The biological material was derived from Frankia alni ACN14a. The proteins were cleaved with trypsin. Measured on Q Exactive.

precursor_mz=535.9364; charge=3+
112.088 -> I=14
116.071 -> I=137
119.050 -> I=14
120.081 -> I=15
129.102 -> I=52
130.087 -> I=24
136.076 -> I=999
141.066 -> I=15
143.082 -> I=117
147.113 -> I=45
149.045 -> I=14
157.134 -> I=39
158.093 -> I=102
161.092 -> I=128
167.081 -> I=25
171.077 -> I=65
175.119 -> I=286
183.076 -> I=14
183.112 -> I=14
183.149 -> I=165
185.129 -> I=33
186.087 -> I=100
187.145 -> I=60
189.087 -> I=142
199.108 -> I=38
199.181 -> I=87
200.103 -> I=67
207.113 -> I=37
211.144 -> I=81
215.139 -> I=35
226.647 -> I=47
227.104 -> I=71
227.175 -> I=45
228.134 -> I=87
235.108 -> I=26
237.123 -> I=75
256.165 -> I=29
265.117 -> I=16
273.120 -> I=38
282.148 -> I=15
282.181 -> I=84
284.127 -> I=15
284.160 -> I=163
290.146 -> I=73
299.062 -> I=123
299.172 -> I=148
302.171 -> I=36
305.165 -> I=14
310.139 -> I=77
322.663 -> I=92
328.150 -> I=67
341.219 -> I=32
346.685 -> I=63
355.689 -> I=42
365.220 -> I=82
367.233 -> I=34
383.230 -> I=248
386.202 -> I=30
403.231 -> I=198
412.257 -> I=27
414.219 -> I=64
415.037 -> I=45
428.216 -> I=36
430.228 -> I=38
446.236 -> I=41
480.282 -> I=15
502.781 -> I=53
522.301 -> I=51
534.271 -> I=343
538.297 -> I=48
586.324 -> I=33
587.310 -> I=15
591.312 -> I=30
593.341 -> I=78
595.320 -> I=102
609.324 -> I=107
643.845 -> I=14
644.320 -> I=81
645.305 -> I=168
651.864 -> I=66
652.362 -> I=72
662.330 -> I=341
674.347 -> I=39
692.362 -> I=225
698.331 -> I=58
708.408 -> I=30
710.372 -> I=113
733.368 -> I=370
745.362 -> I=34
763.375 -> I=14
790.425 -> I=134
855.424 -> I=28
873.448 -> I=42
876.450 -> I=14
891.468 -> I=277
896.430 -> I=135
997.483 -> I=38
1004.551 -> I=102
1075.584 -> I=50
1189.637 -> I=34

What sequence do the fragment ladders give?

Given a precursor m/z of 535.9364 and a charge of 3+, the neutral mass equals 1604.787 Da.

y ions: C-terminus first, starting mass water plus a proton (19.018):
y1 175.119: +156.101 = R
y2 290.146: +115.027 = D
y3 403.231: +113.085 = L/I
y4 534.271: +131.040 = M
y5 662.330: +128.059 = Q
y6 733.368: +71.038 = A
y7 896.430: +163.062 = Y
y8 997.483: +101.053 = T
Difference between MH+ and the last y ion: 608.31 = a gap of unknown composition

From a start of one proton (1.007), the b ions read from the N-terminal end:
b2 211.144: +210.137 = a gap consistent with L/I + P
b3 282.181: +71.037 = A
b4 383.230: +101.049 = T
b5 480.282: +97.052 = P
b6 609.324: +129.042 = E
b7 710.372: +101.048 = T

So far the sequence reads {210.137}ATPETYAQMLDR, with masses in place of the unread parts. Leu and Ile weigh the same, so both are written L.

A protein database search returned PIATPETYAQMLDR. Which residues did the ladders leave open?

210.137: PI, 210.137 by calculation
Whole peptide: calculated 1604.787 Da, measured 1604.787.

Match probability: 0.99
What each peak is: 136.076 Imm-Y, 733.368 y6, 534.271 y4, 662.330 y5, 175.119 y1, 383.230 b4, 692.362 b7-H2O, 403.231 y3, 645.305 y5-NH3, 183.149 a2, 896.430 y7, 710.372 b7, 609.324 b6, 158.093 y1-NH3, 322.663 y5-H2O++, 282.181 b3, 365.220 b4-H2O, 644.320 y5-H2O, 211.144 b2, 310.139 int TPE-H2O, 237.123 int TY-CO, 290.146 y2, 227.104 int PE, 328.150 int TPE, 200.103 int AQ, 698.331 y12++, 157.134 int IA-CO, 273.120 y2-NH3, 997.483 y8, 199.108 int TP, 207.113 int YA-CO, 185.129 int IA, 386.202 y3-NH3, 591.312 b6-H2O, 855.424 b8-H2O, 235.108 int YA, 265.117 int TY, 480.282 b5, 112.088 Imm-R-NH3